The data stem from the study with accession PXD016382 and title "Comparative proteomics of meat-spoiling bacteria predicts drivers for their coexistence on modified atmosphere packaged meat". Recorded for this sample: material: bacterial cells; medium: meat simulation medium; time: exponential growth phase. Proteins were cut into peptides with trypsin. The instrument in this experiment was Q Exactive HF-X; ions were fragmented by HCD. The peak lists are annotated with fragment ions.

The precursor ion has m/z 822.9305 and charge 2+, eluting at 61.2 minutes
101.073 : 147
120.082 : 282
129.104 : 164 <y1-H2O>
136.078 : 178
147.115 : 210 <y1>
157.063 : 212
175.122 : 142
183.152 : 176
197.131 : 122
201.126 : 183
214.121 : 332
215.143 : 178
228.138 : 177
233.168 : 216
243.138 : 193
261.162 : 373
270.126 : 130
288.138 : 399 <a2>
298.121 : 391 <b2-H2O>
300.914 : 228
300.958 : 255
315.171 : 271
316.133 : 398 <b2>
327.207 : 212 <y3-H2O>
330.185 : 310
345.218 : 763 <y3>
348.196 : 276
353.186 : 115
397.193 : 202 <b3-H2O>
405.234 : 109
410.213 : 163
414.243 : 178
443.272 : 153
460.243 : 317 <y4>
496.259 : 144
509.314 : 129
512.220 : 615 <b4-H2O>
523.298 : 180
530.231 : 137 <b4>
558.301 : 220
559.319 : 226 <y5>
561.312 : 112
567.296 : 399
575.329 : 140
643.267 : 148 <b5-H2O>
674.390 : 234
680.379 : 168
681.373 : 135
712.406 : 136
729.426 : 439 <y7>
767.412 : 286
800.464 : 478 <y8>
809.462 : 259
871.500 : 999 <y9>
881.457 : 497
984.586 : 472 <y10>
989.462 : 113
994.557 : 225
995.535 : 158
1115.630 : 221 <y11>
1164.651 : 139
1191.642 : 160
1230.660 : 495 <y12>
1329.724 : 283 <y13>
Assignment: EWVDMIAAGIVDPTK (prob. 99%)
Formula: C74H117N17O23S
Calculated mass: 1643.8229 Da
Share of listed intensity explained: 46%
Bonds covered: 11 of 14
Observed mass: 1643.846 Da
Order taken from the database: E1-W2, G9-I10, P13-T14